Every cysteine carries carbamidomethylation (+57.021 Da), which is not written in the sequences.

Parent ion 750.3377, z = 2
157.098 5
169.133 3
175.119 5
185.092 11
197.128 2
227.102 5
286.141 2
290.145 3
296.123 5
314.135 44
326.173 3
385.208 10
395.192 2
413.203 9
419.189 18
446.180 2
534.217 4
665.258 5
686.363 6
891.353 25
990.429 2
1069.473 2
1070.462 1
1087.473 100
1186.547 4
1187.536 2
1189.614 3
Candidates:
1. SPEVPVPEMN(deam)EDR, probability 0.99
Formula: C62H98N16O25S | Share of listed intensity explained: 96% | Bond coverage: 10 of 12 | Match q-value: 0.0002 | Precursor neutral mass: 1498.661 Da
Ions assigned:
y9	1087.473
b3	314.135
y7	891.353
y3	419.189
b2	185.092
a4	385.208
b4	413.203
b3-H2O	296.123
y5	665.258
internal PE	227.102
y1	175.119
a2	157.098
y4	534.217
y10	1186.547
internal VP-CO	169.133
internal PEV	326.173
y2	290.145
internal VP	197.128
y7^2	446.180
b4-H2O	395.192
a3	286.141
y9-H2O	1069.473
y8	990.429

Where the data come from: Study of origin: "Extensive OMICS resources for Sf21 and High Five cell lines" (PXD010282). Species in the dataset: Spodoptera frugiperda and Trichoplusia ni. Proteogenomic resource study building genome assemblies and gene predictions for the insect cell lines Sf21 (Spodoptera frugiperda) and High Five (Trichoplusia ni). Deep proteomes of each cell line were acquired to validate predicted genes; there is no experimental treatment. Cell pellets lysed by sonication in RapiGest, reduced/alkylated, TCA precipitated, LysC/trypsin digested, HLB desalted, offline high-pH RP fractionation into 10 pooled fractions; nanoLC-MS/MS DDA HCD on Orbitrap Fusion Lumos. Sample details: strain: High Five; material: cells; extract: tryptic peptides, high pH reversed-phase prefractionated; method: MaxQuant Andromeda peak list, HCD FTMS. Proteolysis: trypsin. Fragments with a clear isotope pattern were recalculated as singly charged ions.